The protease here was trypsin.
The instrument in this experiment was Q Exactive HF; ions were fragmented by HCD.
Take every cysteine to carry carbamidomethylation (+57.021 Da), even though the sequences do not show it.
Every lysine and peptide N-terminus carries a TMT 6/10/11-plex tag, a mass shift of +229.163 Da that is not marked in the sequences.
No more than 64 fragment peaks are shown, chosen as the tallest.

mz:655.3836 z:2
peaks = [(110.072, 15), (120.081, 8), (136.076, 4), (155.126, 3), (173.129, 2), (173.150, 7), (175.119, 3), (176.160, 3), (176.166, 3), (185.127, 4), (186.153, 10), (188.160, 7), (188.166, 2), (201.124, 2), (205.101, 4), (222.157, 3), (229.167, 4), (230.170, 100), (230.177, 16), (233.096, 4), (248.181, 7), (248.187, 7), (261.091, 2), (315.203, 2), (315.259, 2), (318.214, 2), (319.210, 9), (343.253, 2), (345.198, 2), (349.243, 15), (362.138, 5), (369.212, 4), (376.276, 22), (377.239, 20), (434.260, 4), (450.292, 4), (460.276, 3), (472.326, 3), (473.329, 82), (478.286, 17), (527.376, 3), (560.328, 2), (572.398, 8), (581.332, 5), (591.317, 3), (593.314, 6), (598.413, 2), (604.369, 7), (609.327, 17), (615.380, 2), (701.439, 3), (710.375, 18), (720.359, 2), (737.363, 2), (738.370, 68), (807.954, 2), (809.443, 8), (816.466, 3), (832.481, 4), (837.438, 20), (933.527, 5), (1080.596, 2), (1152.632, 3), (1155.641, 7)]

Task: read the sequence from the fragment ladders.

Given a precursor m/z of 655.3836 and a charge of 2+, the neutral mass equals 1308.753 Da.

Starting from water plus a proton (19.018), the y series reads from the C-terminus:
y1 376.276: +357.258 = K(+229.16)
y2 473.329: +97.053 = P
y3 572.398: +99.069 = V
y4 701.439: +129.041 = E
y5 832.481: +131.042 = M
y6 933.527: +101.046 = T
MH+ - last y ion: 376.23 = F with the terminal +229.16

We read the b series from the N-terminus, starting from a proton (1.007):
b1 377.239: +376.232 = F with the terminal +229.16
b2 478.286: +101.047 = T
b3 609.327: +131.041 = M
b4 738.370: +129.043 = E
b5 837.438: +99.068 = V
Spacing between the final b ion and MH+ minus water: 454.31 = a gap that may be K(+229.16) + P (this step gives no order)

We match the spectrum to FTMEVPK, calculated mass 1308.752 Da.

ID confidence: 99%
Ions assigned:
  120.08 imm F
  205.10 TM-CO internal
  230.17 intact tag
  233.10 TM internal
  261.09 ME internal
  349.24 a1
  362.14 TME internal
  376.28 y1
  377.24 b1
  450.29 a2
  460.28 b2-H2O
  473.33 y2
  478.29 b2
  572.40 y3
  581.33 a3
  591.32 b3-H2O
  609.33 b3
  701.44 y4
  710.38 a4
  720.36 b4-H2O
  738.37 b4
  809.44 a5
  832.48 y5
  837.44 b5
  933.53 y6